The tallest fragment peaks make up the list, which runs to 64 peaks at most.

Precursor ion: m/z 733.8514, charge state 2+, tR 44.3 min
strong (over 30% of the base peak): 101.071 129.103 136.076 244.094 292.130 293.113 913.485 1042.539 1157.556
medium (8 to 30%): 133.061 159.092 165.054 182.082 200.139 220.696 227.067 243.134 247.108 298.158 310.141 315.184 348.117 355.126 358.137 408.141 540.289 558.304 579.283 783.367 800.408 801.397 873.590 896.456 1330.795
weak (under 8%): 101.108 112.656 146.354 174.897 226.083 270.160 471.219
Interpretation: KWKDQNIEDQY
ID confidence: 0.99
Close rivals: nothing close
Modifications: none
Formula: C65H95N17O22
Calculated mass: 1465.6838 Da
Precursor mass error: +3.1 ppm
Cleavages seen: 7 of 10
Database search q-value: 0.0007
Measured neutral mass: 1465.688 Da
Peak labels:
- 182.082: y1
- 310.141: y2
- 315.184: b2
- 558.304: b4
- 800.408: b6
- 913.485: b7
- 1042.539: b8
- 1157.556: b9
- 579.283: b9^2
- 292.130: y2-H2O
- 293.113: y2-NH3
- 408.141: y3-NH3
- 298.158: b2-NH3
- 540.289: b4-H2O
- 783.367: b6-NH3
- 896.456: b7-NH3
- 101.108: a1
- 243.134: int. IE
- 244.094: int. DQ
- 358.137: int. DQN
- 471.219: int. DQNI
- 101.071: imm. Q
- 136.076: imm. Y
- 159.092: imm. W

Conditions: Source species: Homo sapiens. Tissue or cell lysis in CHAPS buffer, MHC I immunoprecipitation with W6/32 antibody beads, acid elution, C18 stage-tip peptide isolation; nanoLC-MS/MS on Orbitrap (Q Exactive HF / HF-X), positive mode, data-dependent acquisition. Recorded for this sample: extract: MHC class I immunoprecipitated peptides. No protease digestion was performed before the peptides were measured.